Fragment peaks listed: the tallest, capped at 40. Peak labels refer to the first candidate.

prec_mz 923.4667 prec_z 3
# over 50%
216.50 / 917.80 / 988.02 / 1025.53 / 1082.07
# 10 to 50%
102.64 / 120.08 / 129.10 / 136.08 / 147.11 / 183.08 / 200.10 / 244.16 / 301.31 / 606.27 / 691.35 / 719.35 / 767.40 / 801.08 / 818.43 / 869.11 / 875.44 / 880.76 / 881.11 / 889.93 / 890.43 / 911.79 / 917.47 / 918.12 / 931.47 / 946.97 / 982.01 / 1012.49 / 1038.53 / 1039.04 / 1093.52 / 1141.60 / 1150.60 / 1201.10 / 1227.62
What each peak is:
120.08  immonium F
129.10  y1-H2O
136.08  immonium Y
147.11  y1
606.27  b5
691.35  a6
719.35  b6
801.08  y21(3+)
917.47  precursor-H2O(3+)
917.80  precursor-NH3(3+)
931.47  y16(2+)
982.01  y17(2+)
1025.53  y18(2+)
1082.07  y19(2+)
1141.60  y20-H2O(2+)
1150.60  y20(2+)
Hits:
* YGFTHLSTGELLRQELTSESERSK | 0.90
Formula: C119H190N34O42 | Calculated mass: 2767.3777 Da | Precursor mass error: +0.2 ppm | Bond coverage: 7 of 23 | Species: Mus musculus | Residues the ladder does not order: Y1-F3, G9-S23

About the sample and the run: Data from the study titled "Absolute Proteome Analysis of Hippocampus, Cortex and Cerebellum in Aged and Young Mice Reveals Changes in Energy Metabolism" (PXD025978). Species of origin: Mus musculus. Conditions of this sample: strain: C57BL/10J; extract: SDS lysate, MED FASP LysC and trypsin digest. Enzymatic digestion was performed using trypsin. Instrument used: Q Exactive HF. Fragmentation used: HCD.